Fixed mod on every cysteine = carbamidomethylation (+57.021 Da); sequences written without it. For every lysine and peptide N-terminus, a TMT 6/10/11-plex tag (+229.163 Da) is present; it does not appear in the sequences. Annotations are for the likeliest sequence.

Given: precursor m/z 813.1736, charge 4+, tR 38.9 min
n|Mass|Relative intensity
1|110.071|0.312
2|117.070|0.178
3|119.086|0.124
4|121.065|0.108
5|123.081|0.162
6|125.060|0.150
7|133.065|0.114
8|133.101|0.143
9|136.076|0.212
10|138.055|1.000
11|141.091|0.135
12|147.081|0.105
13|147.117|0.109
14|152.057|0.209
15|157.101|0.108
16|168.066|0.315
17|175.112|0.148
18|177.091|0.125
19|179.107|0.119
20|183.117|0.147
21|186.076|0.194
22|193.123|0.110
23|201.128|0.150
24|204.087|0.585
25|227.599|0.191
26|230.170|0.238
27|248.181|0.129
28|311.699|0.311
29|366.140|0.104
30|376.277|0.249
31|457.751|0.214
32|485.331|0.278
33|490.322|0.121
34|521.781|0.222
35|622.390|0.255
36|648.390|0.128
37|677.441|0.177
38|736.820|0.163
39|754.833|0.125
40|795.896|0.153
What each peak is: {"376.277": "y1 +K", "490.322": "y2 +N", "648.390": "y4 +SA", "485.331": "b3 +AIA", "622.390": "b4 +H", "311.699": "b4++", "457.751": "b6++ +YE", "521.781": "b7++ +Q", "110.071": "Imm-H", "136.076": "Imm-Y", "230.170": "tag ion"}
Interpretation: AIAHYEQSADYYKGEESNSSANK - 0.90
Modifications: only the fixed ones
Monoisotopic mass: 3248.6194 Da
Bond coverage: 7 of 22
Neutral mass: 3248.665 Da
Order not shown by the fragments: A1-A3, Y5-E6, S8-S19, S20-A21

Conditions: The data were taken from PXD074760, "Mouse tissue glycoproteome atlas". The sample was sourced from Mus musculus. Sample conditions: strain: C57BL/6N; material: small intestine; extract: glycopeptide enriched (ZIC-HILIC); sex: 5 male and 5 female mice plus pooled reference in one TMT set. Proteolytic enzyme: trypsin. Acquired on Orbitrap Exploris 240 with HCD.